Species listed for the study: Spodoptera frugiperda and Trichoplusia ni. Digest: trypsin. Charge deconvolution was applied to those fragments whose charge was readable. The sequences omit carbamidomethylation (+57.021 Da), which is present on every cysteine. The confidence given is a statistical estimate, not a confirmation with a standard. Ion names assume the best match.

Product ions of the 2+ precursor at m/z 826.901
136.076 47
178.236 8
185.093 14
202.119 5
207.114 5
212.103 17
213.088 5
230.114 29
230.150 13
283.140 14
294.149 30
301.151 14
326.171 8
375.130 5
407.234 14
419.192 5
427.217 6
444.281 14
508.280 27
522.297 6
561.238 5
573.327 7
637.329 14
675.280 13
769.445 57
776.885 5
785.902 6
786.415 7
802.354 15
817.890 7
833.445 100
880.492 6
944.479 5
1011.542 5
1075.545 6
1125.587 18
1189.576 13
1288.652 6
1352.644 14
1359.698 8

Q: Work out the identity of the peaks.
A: 136.08 (imm(Y)), 202.12 (a2), 212.10 (b2-H2O), 213.09 (b2-NH3), 230.11 (b2), 230.15 (y2-CH4SO), 283.14 (b3-H2O), 294.15 (y2), 301.15 (b3), 326.17 (int. PVE), 407.23 (y3), 427.22 (int. PVET), 444.28 (y4-CH4SO), 508.28 (y4), 561.24 (b5-NH3), 573.33 (y5-CH4SO), 637.33 (y5), 675.28 (b6-NH3), 769.45 (y7-CH4SO), 802.35 (b7-H2O), 817.89 (prec-H2O²⁺), 833.45 (y7), 944.48 (y8-NH3), 1011.54 (y9-CH4SO), 1075.55 (y9), 1125.59 (y10-CH4SO), 1189.58 (y10), 1288.65 (y11-CH4SO), 1352.64 (y11), 1359.70 (y12-CH4SO)

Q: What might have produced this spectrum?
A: QTAYNNQPVETLM[+15.9949]K
Est. probability: 99%

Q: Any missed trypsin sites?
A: No missed sites.

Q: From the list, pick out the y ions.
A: y2, y3, y4, y5, y7, y9, y10 and y11.